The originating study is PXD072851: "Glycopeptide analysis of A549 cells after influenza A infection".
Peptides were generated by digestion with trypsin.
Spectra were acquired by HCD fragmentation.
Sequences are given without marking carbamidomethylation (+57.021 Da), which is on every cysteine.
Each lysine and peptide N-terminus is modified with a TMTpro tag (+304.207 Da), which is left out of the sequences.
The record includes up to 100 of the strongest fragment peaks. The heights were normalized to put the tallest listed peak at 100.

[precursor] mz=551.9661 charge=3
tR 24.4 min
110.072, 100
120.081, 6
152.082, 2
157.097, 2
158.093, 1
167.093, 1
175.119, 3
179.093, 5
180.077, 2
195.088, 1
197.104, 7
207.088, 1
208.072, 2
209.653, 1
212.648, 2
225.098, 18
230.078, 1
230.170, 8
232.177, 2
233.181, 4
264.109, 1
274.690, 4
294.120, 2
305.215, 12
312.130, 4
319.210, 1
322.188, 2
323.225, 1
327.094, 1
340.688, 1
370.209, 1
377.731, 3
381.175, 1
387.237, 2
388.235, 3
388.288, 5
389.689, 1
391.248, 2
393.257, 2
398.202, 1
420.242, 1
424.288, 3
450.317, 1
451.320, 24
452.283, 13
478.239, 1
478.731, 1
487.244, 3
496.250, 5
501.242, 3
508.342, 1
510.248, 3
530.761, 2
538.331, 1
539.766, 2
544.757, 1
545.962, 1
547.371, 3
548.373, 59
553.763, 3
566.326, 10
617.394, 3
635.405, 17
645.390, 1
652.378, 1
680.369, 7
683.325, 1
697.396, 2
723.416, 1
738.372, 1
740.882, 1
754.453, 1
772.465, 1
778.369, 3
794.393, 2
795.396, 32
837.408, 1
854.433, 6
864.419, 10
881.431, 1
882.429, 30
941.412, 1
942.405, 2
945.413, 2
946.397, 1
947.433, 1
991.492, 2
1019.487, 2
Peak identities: 110.072: immonium H, 548.373: y2, 795.396: b4, 882.429: b5, 451.320: y1, 225.098: internal-SH, 635.405: y3, 452.283: b1, 305.215: tag ion, 566.326: b2, 864.419: b5-H2O, 197.104: internal-SH-CO, 680.369: b3, 854.433: a5, 120.081: immonium F, 274.690: y2^2, 312.130: internal-SHS, 424.288: a1, 510.248: b6^2, 617.394: y3-H2O, 377.731: y4-H2O^2, 501.242: b6-H2O^2, 553.763: b7^2, 778.369: b4-NH3, 294.120: internal-SHS-H2O, 991.492: a6, 1019.487: b6, 207.088: internal-SH-H2O, 545.962: precursor-H2O^3, 538.331: a2, 772.465: y4, 544.757: b7-H2O^2, 754.453: y4-H2O, 230.078: internal-ND, 652.378: a3
ID: FNNDSHSPK (confident, 99%)
Mods: only the fixed ones
Precursor error: -0.2 ppm
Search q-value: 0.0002
Protein match: Rho GTPase-activating protein 12 (ARHGAP12, Q8IWW6)
Taxon: Homo sapiens
Precursor neutral mass: 1652.876 Da
Residues the ladder does not order: none